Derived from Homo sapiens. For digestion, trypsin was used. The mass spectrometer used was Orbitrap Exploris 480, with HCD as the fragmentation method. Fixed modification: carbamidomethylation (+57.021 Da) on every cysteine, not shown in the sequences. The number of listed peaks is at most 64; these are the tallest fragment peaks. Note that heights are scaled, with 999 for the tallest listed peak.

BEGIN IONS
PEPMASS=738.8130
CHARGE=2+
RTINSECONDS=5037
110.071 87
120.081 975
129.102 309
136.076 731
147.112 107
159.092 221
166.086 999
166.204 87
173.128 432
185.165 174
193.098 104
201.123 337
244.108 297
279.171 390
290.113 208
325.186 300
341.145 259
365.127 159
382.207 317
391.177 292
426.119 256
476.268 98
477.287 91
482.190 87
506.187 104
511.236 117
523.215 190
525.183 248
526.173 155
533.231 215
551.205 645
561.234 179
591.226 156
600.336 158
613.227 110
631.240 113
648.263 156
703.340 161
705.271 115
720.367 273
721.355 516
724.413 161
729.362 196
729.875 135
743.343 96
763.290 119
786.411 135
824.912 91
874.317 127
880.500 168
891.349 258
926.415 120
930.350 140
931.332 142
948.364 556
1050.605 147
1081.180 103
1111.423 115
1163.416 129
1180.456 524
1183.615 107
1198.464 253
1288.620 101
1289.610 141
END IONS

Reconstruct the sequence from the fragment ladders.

Since the precursor at m/z 738.8130 has charge 2+, its neutral mass is 1475.611 Da.

y ladder, starting at 19.018 for water plus a proton, read from the C-terminus:
y1 166.086: +147.068 = F
y2 279.171: +113.085 = L/I
y? 926.415: +647.244 = residues left unassigned
The whole peptide (MH+) lies 550.20 above the last y ion, matching residues left unassigned

b ions read from the N-terminal end; the starting point is a proton (1.007):
b2 244.108: +243.101 = possibly D + Q, or E + N, or G + W (order not shown)
b3 391.177: +147.069 = F
b4 551.205: +160.028 = C(+57.02)
b5 648.263: +97.058 = P
b6 763.290: +115.027 = D
b7 891.349: +128.059 = Q
b8 948.364: +57.015 = G
b9 1111.423: +163.059 = Y
b10 1198.464: +87.041 = S
(MH+ - H2O) less the final b ion: 260.14 = possibly F + L/I (order not shown)

These steps get as far as <243.101>FCPDQGYSLF, leaving the gaps open. Read L as L or I.

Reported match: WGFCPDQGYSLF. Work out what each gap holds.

243.101: WG, 243.101 by calculation
Its calculated mass is 1475.618 Da, and the precursor gives 1475.611.

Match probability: 99%
Peak labels:
120.08 imm(F)
136.08 imm(Y)
159.09 imm(W)
166.09 y1
173.13 int(SL-CO)
201.12 int(SL)
244.11 b2
279.17 y2
341.15 int(PDQ)
365.13 int(GFC)
391.18 b3
523.22 a4
551.21 b4
561.23 int(PDQGY)
648.26 b5
763.29 b6
874.32 b7-NH3
891.35 b7
926.42 y8
930.35 b8-H2O
931.33 b8-NH3
948.36 b8
1111.42 b9
1180.46 b10-H2O
1198.46 b10